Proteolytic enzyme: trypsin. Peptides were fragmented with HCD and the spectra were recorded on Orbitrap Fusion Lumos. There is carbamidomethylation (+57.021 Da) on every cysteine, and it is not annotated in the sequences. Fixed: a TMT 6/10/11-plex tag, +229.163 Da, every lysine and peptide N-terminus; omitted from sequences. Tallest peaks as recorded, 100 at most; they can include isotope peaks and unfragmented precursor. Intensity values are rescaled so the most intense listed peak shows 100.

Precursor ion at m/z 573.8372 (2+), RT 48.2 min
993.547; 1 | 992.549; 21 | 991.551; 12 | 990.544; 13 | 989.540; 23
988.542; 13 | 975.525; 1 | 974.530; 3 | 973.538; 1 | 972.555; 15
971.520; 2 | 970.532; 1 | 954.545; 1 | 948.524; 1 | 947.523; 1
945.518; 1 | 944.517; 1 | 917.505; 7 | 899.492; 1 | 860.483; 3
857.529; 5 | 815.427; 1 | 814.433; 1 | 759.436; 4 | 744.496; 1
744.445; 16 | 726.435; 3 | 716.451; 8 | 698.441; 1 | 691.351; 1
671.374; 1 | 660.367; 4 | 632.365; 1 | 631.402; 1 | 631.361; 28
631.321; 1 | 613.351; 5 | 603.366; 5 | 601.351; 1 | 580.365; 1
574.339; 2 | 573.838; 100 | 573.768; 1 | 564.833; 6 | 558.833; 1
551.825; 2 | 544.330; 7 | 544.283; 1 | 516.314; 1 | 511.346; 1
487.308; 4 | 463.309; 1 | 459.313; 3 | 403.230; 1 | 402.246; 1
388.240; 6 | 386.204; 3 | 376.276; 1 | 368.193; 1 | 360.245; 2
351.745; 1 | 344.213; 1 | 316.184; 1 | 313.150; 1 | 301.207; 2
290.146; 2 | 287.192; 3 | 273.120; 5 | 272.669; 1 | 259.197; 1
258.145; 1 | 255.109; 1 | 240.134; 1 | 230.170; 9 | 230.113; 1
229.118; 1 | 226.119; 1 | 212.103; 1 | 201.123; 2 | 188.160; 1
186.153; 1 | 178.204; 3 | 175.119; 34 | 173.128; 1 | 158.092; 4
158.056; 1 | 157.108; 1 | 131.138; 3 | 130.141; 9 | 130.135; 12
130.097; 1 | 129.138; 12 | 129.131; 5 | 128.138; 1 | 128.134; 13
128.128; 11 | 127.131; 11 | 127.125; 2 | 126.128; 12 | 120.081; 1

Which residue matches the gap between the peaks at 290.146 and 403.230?
The gap is 113.084, which matches leucine or isoleucine (L/I), residue mass 113.084.

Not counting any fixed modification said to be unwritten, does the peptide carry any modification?
None.

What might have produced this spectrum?
GTVGSILDR
Match confidence: almost certain
Runners-up: none close

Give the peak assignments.
y1 175.119; y2 290.146; y3 403.230; y4 516.314; y6 660.367; y7 759.436; y8 860.483; b1 287.192; b2 388.240; b3 487.308; b4 544.330; b5 631.361; b6 744.445; b7 857.529; b8 972.555; y1-H2O 157.108; y1-NH3 158.092; y2-NH3 273.120; y3-NH3 386.204; b5-H2O 613.351; b6-H2O 726.435; b8-H2O 954.545; a1 259.197; a2 360.245; a3 459.313; a5 603.366; a6 716.451; p-H2O²⁺ 564.833; p²⁺ 573.838; internal TV-CO 173.128; internal TV 201.123; internal LD 229.118; internal TVG-H2O 240.134; internal TVG 258.145; cleaved tag 230.170; tag reporter 126.128; tag reporter 127.125; tag reporter 127.131; tag reporter 128.128; tag reporter 128.134; tag reporter 128.138; tag reporter 129.131; tag reporter 129.138; tag reporter 130.135; tag reporter 130.141; tag reporter 131.138; p²⁺+i 574.339; b5+i 632.365

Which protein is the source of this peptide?
ATP-binding cassette sub-family E member 1 (Abce1, P61222), residues 182 to 190.

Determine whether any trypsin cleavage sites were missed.
Zero missed sites.

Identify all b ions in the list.
b1, b2, b3, b4, b5, b6, b7 and b8.